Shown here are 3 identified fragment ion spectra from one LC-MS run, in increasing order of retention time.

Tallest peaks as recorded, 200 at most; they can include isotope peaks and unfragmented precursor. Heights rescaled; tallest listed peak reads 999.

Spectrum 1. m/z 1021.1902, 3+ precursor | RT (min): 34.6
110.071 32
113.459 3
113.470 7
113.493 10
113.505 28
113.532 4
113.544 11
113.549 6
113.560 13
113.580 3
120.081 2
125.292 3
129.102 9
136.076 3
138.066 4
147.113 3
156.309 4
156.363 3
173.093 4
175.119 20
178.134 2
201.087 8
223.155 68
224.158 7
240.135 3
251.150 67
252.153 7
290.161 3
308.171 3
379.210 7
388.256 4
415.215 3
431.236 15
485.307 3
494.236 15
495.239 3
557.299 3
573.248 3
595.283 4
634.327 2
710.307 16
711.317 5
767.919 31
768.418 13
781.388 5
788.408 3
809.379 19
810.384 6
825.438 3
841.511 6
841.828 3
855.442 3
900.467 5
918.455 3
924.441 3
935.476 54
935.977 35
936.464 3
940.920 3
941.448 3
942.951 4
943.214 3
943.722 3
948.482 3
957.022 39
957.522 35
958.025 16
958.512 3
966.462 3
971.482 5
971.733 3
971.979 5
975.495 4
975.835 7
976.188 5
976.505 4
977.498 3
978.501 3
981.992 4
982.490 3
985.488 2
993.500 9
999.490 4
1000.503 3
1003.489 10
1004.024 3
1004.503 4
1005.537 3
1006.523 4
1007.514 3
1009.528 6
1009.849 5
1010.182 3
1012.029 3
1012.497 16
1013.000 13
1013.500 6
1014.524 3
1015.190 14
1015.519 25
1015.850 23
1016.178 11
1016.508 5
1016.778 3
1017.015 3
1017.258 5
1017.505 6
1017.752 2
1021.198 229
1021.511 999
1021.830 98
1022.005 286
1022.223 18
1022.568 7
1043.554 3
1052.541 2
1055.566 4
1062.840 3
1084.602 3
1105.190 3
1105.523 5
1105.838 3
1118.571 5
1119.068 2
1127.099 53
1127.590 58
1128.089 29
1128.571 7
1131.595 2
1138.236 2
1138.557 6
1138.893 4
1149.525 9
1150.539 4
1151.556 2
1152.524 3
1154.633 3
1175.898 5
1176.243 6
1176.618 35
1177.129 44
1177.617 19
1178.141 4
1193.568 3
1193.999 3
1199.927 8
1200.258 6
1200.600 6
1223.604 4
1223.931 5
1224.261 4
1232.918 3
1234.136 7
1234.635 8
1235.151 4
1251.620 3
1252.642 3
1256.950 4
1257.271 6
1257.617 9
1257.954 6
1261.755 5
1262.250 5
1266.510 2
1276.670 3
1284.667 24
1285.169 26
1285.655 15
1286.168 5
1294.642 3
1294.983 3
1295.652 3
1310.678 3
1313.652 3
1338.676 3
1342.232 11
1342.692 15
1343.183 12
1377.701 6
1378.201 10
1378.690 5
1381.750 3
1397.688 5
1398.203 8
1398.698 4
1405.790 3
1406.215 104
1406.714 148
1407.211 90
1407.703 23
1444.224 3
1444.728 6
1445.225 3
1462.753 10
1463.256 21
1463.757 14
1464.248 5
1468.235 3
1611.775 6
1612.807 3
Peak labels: immonium H 110.07 | immonium F 120.08 | immonium Y 136.08 | y1 175.12 | a2 223.16 | a2 iso1 224.16 | b2 251.15 | b2 iso1 252.15 | b3-H2O 290.16 | b3 308.17 | b4 379.21 | b5 494.24 | b5 iso1 495.24 | b6 595.28 | y5-NH3 634.33 | b7 710.31 | y6-NH3 781.39 | b8 809.38 | b8 iso1 810.38 | y16 2+ 900.47 | y17 2+ 957.02 | y17 2+ iso1 957.52 | y17 2+ iso2 958.03 | y28 3+ 975.50 | y28 3+ iso1 975.84 | b21-H2O 2+ 985.49 | y18-H2O 2+ 1005.54 | y18 2+ 1014.52 | precursor-H2O 3+ 1015.19 | precursor-H2O 3+ iso1 1015.52 | precursor-H2O 3+ iso2 1015.85 | precursor-H2O 3+ iso3 1016.18 | y21-NH3 2+ 1118.57 | y21-NH3 2+ iso1 1119.07 | y21 2+ 1127.10 | y9 1131.60 | b12 1149.53 | y22 2+ 1176.62 | y22 2+ iso1 1177.13 | y23 2+ 1234.14 | y23 2+ iso1 1234.64 | y24 2+ 1284.67 | y24 2+ iso1 1285.17 | y26 2+ 1377.70 | y26 2+ iso1 1378.20 | y27-NH3 2+ 1397.69 | y27 2+ 1406.22 | y27 2+ iso1 1406.71 | y27 2+ iso2 1407.21 | y27 2+ iso3 1407.70 | b28 2+ 1444.22 | b28 2+ iso1 1444.73 | b28 2+ iso2 1445.23 | y28 2+ 1462.75 | y28 2+ iso1 1463.26 | y28 2+ iso2 1463.76 | y28 2+ iso3 1464.25
Suggested sequence: HIGADTDVPAGDIGVGGREIGYLFGQYKR
ID confidence: 90%
Other possibilities: none
Mods: none; Backbone bonds with an ion: 13 of 28

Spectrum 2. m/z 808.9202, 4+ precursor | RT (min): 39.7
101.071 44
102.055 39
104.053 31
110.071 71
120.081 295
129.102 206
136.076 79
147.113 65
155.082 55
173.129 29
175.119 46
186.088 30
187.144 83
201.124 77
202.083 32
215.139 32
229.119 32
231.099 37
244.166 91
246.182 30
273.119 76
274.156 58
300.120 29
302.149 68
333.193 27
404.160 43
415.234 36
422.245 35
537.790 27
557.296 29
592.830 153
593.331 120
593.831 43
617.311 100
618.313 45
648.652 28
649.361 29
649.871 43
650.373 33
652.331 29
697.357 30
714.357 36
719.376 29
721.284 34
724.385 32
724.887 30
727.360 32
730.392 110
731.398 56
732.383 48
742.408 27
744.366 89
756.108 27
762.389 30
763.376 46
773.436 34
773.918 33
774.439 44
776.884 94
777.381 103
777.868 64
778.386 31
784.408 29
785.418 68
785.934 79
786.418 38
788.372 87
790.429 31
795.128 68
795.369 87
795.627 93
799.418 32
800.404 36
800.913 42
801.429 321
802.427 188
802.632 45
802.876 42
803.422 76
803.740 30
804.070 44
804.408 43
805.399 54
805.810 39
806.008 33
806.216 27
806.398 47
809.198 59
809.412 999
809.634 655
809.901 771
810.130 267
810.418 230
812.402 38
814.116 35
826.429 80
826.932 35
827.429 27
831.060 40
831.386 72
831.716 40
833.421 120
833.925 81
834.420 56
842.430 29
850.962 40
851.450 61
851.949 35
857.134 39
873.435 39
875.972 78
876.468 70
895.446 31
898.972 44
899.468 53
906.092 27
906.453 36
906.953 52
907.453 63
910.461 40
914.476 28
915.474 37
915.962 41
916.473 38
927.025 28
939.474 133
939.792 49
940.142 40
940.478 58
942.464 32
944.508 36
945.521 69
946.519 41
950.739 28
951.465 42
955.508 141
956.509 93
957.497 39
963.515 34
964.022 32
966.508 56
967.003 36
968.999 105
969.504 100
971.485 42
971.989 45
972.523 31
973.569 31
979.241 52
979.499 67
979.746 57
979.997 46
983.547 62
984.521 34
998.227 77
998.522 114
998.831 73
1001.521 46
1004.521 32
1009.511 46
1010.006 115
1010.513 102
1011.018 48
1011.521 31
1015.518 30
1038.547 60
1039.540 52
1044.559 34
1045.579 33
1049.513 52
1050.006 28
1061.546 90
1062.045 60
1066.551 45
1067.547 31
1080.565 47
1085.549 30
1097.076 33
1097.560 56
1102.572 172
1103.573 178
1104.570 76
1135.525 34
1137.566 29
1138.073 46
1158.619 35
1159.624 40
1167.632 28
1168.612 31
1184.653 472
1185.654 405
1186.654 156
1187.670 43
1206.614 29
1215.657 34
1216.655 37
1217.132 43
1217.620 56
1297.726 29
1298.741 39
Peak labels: immonium E 102.06 | immonium M 104.05 | immonium F 120.08 | y1-H2O 129.10 | y1 147.11 | y2 246.18 | internal SNA 273.12 | internal PGF 302.15 | internal MSNA 404.16 | internal PGFI 415.23 | y10 2+ 592.83 | y10 2+ iso1 593.33 | y10 2+ iso2 593.83 | b6 617.31 | b6 iso1 618.31 | internal PDNLKE 697.36 | b7 730.39 | b7 iso1 731.40 | a8 773.44 | b8-NH3 784.41 | b8 801.43 | b8 iso1 802.43 | y15-NH3 2+ 842.43 | y16-NH3 2+ 906.95 | y16-NH3 2+ iso1 907.45 | y16 2+ 915.47 | b10 955.51 | b10 iso1 956.51 | y18 2+ 1009.51 | b11-NH3 1085.55 | b11 1102.57 | b11 iso1 1103.57 | b11 iso2 1104.57 | y10-NH3 1167.63 | y10 1184.65 | y10 iso1 1185.65 | y10 iso2 1186.65 | a12 1187.67 | b12 1215.66 | b12 iso1 1216.66
Suggested sequence: KVTCNAIAPGFISTEMSNAIPDNLKEEIVK
ID confidence: 90%
Other possibilities: none
Mods: none; Backbone bonds with an ion: 10 of 29

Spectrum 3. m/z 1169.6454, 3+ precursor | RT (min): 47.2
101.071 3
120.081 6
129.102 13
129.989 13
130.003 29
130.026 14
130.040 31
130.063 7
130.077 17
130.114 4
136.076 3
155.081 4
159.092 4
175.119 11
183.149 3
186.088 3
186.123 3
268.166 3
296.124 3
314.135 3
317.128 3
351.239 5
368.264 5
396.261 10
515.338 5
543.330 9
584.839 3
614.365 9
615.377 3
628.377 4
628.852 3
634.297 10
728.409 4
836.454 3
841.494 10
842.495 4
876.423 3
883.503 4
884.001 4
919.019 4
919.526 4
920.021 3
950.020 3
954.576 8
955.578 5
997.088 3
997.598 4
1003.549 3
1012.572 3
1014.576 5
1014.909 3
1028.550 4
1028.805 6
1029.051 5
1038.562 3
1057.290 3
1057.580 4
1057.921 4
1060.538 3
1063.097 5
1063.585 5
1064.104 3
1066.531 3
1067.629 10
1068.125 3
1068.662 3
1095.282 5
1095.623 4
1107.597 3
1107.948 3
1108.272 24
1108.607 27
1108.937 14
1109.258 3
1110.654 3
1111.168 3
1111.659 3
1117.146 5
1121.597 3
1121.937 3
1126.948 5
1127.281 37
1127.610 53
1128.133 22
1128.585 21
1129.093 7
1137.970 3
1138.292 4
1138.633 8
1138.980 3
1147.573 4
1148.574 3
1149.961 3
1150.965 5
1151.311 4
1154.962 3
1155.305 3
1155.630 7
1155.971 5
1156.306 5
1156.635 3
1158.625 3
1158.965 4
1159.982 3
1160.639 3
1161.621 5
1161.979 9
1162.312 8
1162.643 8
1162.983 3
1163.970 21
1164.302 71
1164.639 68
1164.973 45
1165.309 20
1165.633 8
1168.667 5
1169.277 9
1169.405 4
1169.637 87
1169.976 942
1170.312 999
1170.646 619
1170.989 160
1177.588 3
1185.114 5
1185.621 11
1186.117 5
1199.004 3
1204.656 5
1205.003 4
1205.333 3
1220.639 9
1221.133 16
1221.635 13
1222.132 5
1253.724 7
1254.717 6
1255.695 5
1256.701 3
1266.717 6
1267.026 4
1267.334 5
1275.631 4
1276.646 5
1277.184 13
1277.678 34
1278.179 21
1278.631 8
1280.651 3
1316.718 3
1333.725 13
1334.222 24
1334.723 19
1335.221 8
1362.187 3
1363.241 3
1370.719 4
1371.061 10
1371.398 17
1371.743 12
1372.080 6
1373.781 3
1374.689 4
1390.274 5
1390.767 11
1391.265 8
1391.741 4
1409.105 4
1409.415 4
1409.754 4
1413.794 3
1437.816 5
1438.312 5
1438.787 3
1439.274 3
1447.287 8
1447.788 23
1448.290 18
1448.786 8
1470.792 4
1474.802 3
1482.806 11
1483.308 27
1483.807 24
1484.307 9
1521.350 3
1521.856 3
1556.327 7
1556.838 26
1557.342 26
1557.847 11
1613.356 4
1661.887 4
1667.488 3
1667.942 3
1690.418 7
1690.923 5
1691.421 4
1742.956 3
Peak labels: immonium Q 101.07 | immonium F 120.08 | y1 175.12 | b2 186.12 | internal GPI 268.17 | a4 368.26 | b4 396.26 | b5 543.33 | b6 614.37 | y5 634.30 | b7 728.41 | b8 841.49 | b8 iso1 842.50 | y7 876.42 | b16 2+ 883.50 | b16 2+ iso1 884.00 | b17 2+ 919.02 | b17 2+ iso1 919.53 | b17 2+ iso2 920.02 | b9 954.58 | b9 iso1 955.58 | y9 1060.54 | y19 2+ 1063.10 | y31 3+ 1126.95 | y10 1147.57 | y10 iso1 1148.57 | precursor-NH3 3+ 1163.97 | precursor-NH3 3+ iso1 1164.30 | precursor-NH3 3+ iso2 1164.64 | precursor-NH3 3+ iso3 1164.97 | precursor 3+ 1169.64 | y21 2+ 1185.11 | y21 2+ iso1 1185.62 | y21 2+ iso2 1186.12 | y22 2+ 1220.64 | y22 2+ iso1 1221.13 | y22 2+ iso2 1221.64 | y22 2+ iso3 1222.13 | b12 1253.72 | b12 iso1 1254.72 | y11 1275.63 | y23 2+ 1277.18 | y23 2+ iso1 1277.68 | y23 2+ iso2 1278.18 | y24 2+ 1333.73 | y24 2+ iso1 1334.22 | y24 2+ iso2 1334.72 | y24 2+ iso3 1335.22 | y12 1374.69 | y25 2+ 1390.27 | y25 2+ iso1 1390.77 | y25 2+ iso2 1391.27 | y26-NH3 2+ 1438.79 | y26 2+ 1447.29 | y26 2+ iso1 1447.79 | y26 2+ iso2 1448.29 | y26 2+ iso3 1448.79 | y27 2+ 1482.81 | y27 2+ iso1 1483.31 | y27 2+ iso2 1483.81 | y27 2+ iso3 1484.31 | y28 2+ 1556.33
Suggested sequence: KGPIFANLILADEINRAPAKVQSALLEAMQER
ID confidence: 99%
Other possibilities: none
Mods: none; Backbone bonds with an ion: 21 of 31

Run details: Sample from Akkermansia muciniphila ATCC BAA-835. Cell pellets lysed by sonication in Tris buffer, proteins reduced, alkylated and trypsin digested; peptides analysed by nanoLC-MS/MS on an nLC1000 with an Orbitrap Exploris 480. The enzyme used for digestion was trypsin. MS instrument: Orbitrap Exploris 480 | fragmentation: HCD.